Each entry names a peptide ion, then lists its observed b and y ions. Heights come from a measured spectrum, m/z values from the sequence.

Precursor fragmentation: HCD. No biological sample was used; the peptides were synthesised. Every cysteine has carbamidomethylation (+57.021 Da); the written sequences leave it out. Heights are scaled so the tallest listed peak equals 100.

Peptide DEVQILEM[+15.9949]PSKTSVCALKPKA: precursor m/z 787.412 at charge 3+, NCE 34
218.150	9 <y2>
245.077	100 <b2>
315.203	54 <y3>
344.145	27 <b3>
394.228	2 <y7++>
443.298	11 <y4>
443.763	1 <y8++>
472.204	15 <b4>
556.382	2 <y5>
585.288	6 <b5>
601.850	2 <y11++>
627.419	3 <y6>
645.366	1 <y12++>
693.892	14 <y13++>
698.372	1 <b6>
767.410	7 <y14++>
787.449	15 <y7>
827.415	1 <b7>
831.931	6 <y15++>
886.518	2 <y8>
888.473	13 <y16++>
945.015	8 <y17++>
973.550	3 <y9>
1009.045	3 <y18++>
1058.579	2 <y19++>
1074.598	5 <y10>
1202.693	1 <y11>
1386.777	3 <y13>

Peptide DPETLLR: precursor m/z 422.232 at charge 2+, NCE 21
175.119	19 <y1>
213.087	38 <b2>
288.203	28 <y2>
342.130	31 <b3>
364.719	100 <y6++>
401.287	36 <y3>
443.177	12 <b4>
502.335	70 <y4>
631.377	70 <y5>

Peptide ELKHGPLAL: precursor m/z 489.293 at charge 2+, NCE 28
132.102	97 <y1>
203.139	100 <y2>
243.134	23 <b2>
368.229	20 <y7++>
388.227	13 <b7++>
423.745	100 <b8++>
424.771	27 <y8++>
470.297	21 <y5>
508.288	13 <b4>
565.309	31 <b5>
607.356	29 <y6>
735.451	71 <y7>
775.446	45 <b7>
846.483	46 <b8>

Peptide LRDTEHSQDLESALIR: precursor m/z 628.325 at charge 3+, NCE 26
175.119	10 <y1>
288.203	4 <y2>
376.688	31 <b6++>
401.287	3 <y3>
420.204	33 <b7++>
472.324	10 <y4>
484.233	29 <b8++>
541.747	100 <b9++>
559.356	38 <y5>
566.304	11 <y10++>
598.289	43 <b10++>
615.310	23 <b5>
634.833	17 <y11++>
662.810	37 <b11++>
688.399	53 <y6>
706.326	13 <b12++>
741.845	5 <b13++>
752.369	33 <b6>
798.387	8 <b14++>
801.483	37 <y7>
839.401	9 <b7>
916.510	48 <y8>
1044.568	20 <y9>
1131.600	19 <y10>

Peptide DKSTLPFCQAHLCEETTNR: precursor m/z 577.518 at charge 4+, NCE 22
175.119	1 <y1>
195.608	1 <y3++>
244.129	2 <b2>
246.132	4 <y4++>
273.150	2 <b5++>
289.162	2 <y2>
310.654	1 <y5++>
321.676	27 <b6++>
331.161	1 <b3>
390.210	9 <y3>
395.211	5 <b7++>
432.209	10 <b4>
453.542	1 <y11+++>
455.190	1 <y7++>
475.226	4 <b8++>
491.257	18 <y4>
506.886	11 <y12+++>
511.732	1 <y8++>
520.243	1 <b13+++>
539.255	1 <b9++>
545.293	53 <b5>
555.908	1 <y13+++>
563.257	2 <b14+++>
574.774	1 <b10++>
580.262	4 <y9++>
588.259	100 <y14+++>
606.271	1 <b15+++>
615.780	8 <y10++>
620.300	5 <y5>
625.954	3 <y15+++>
639.954	1 <b16+++>
642.346	8 <b6>
679.810	16 <y11++>
688.647	1 <y17+++>
699.845	1 <b12++>
749.342	2 <y6>
759.825	41 <y12++>
779.861	4 <b13++>
789.414	5 <b7>
833.359	14 <y13++>
844.382	6 <b14++>
881.885	13 <y14++>
908.903	3 <b15++>
949.445	1 <b8>
1022.457	1 <y8>
1159.516	1 <y9>

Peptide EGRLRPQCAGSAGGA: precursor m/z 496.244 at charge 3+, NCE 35
147.076	66 <y2>
204.098	16 <y3>
275.135	2 <y4>
343.172	4 <b3>
419.238	3 <b7++>
456.257	2 <b4>
499.253	7 <b8++>
534.772	8 <b9++>
563.283	29 <b10++>
606.799	100 <b11++>
612.358	5 <b5>
642.317	31 <b12++>
650.831	1 <y13++>
670.828	69 <b13++>
699.339	53 <b14++>

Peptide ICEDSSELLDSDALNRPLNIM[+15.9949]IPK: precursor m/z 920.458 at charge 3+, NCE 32
147.113	8 <y1>
244.166	100 <y2>
274.122	54 <b2>
357.250	8 <y3>
403.165	10 <b3>
504.285	6 <y4>
518.192	7 <b4>
617.369	3 <y5>
698.411	17 <y12++>
755.924	3 <y13++>
799.440	26 <y14++>
821.298	6 <b7>
856.954	28 <y15++>
913.496	34 <y16++>
934.382	2 <b8>
941.549	5 <y8>
970.038	25 <y17++>
1034.559	16 <y18++>
1078.075	17 <y19++>
1121.591	17 <y20++>
1179.104	27 <y21++>
1243.626	31 <y22++>
1323.641	8 <y23++>
1395.814	5 <y12>
1825.984	2 <y16>

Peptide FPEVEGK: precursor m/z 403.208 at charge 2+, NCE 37
147.113	27 <y1>
204.134	100 <y2>
245.128	8 <b2>
329.674	39 <y6++>
333.177	50 <y3>
374.171	5 <b3>
432.245	51 <y4>
561.288	55 <y5>
658.341	25 <y6>

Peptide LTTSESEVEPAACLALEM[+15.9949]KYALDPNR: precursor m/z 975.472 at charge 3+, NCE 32
175.119	14 <y1>
215.139	11 <b2>
386.215	100 <y3>
501.242	8 <y4>
532.261	3 <b5>
614.326	4 <y5>
685.363	7 <y6>
847.404	3 <b8>
848.426	10 <y7>
855.421	4 <y14++>
974.985	15 <y17++>
1039.506	8 <y18++>
1089.040	3 <y19++>
1123.556	4 <y9>
1252.599	4 <y10>
1365.683	4 <y11>
1436.720	5 <y12>

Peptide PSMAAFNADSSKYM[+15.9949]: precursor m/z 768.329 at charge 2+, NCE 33
166.053	58 <y1>
185.092	100 <b2>
316.133	95 <b3>
329.117	72 <y2>
387.170	97 <b4>
457.212	45 <y3>
458.207	58 <b5>
544.244	33 <y4>
604.274	7 <b12++>
605.275	16 <b6>
631.276	51 <y5>
719.318	8 <b7>
746.303	46 <y6>
790.355	6 <b8>
817.340	54 <y7>
905.382	5 <b9>
931.383	54 <y8>
1078.451	63 <y9>
1079.446	28 <b11>
1149.488	37 <y10>
1207.541	5 <b12>
1220.525	27 <y11>
1351.566	14 <y12>
1438.598	13 <y13>

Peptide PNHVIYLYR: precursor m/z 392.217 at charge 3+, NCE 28
175.119	29 <y1>
224.619	9 <b4++>
281.161	5 <b5++>
307.668	4 <y4++>
338.182	32 <y2>
349.162	56 <b3>
448.230	51 <b4>
451.266	56 <y3>
539.296	4 <y8++>
561.314	17 <b5>
614.330	100 <y4>
724.378	5 <b6>
727.414	19 <y5>
826.482	5 <y6>

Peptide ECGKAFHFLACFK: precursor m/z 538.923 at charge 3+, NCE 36
147.113	76 <y1>
290.081	10 <b2>
294.181	83 <y2>
454.212	70 <y3>
461.734	46 <y7++>
525.249	100 <y4>
638.333	95 <y5>
663.345	16 <y11++>
743.360	12 <y12++>
785.401	95 <y6>
922.460	23 <y7>
1069.529	10 <y8>
1140.566	11 <y9>